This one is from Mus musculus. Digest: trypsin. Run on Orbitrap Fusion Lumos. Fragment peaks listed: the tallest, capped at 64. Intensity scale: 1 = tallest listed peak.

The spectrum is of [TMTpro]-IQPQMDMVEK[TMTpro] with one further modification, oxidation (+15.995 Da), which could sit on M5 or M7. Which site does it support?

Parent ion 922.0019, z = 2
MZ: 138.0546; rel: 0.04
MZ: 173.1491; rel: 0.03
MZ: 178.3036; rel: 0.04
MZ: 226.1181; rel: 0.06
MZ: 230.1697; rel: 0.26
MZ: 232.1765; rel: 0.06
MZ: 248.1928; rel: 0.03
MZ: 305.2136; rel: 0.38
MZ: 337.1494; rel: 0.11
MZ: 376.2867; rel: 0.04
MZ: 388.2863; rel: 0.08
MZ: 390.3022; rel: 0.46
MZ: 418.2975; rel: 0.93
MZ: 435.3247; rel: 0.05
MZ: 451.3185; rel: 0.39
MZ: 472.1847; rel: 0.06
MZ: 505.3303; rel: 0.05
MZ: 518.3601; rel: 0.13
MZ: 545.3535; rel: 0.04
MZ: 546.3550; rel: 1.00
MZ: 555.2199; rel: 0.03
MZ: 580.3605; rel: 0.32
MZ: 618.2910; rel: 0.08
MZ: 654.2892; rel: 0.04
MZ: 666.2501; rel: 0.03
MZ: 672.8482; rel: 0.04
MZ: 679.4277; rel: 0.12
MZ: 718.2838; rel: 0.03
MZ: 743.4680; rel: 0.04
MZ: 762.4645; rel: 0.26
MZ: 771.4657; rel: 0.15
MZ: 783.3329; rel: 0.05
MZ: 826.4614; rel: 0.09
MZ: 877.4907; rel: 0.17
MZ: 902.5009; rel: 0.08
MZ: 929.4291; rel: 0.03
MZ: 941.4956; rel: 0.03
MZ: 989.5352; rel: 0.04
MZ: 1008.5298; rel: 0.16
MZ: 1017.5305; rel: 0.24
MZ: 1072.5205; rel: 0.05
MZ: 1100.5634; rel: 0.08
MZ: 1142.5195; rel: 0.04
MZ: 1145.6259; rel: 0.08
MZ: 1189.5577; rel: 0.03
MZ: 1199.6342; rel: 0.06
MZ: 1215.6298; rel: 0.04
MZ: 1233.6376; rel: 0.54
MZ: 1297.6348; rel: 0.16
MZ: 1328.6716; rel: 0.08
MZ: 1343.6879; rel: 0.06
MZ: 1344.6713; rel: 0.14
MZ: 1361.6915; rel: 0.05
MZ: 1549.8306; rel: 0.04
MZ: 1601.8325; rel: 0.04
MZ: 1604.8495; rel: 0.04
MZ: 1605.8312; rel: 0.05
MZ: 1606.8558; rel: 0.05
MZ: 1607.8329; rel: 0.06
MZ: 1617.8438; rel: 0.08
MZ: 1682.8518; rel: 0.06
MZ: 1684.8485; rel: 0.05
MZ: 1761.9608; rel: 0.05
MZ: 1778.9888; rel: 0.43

Evidence: y4 at 826.4614, b5 at 902.5009 and b6 at 1017.5305. Fits M7. Does not fit M5. The site is M7: [TMTpro]-IQPQMDM[Oxidation]VEK[TMTpro].

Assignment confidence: 0.99
Peak annotations:
ion	m/z
y1 +K[TMTpro]	451.3185
y2 +E	580.3605
y3 +V	679.4277
y4 +M[Oxidation]	826.4614
y5 +D	941.4956
y6 +M	1072.5205
y8 +PQ	1297.6348
b1 +[TMTpro]-I	418.2975
b2 +Q	546.3550
b4 +PQ	771.4657
b5 +M	902.5009
b6 +D	1017.5305
y4-CH4SO	762.4645
y5-CH4SO	877.4907
y6-CH4SO	1008.5298
y8-CH4SO	1233.6376
y9-CH4SO	1361.6915
b7-CH4SO	1100.5634
b8-CH4SO	1199.6342
b9-CH4SO	1328.6716
a1	390.3022
a2	518.3601
a4	743.4680
a6	989.5352
internal QP	226.1181
internal PQMD	472.1847
internal PQMDM[Oxidation]V	718.2838
intact tag	305.2136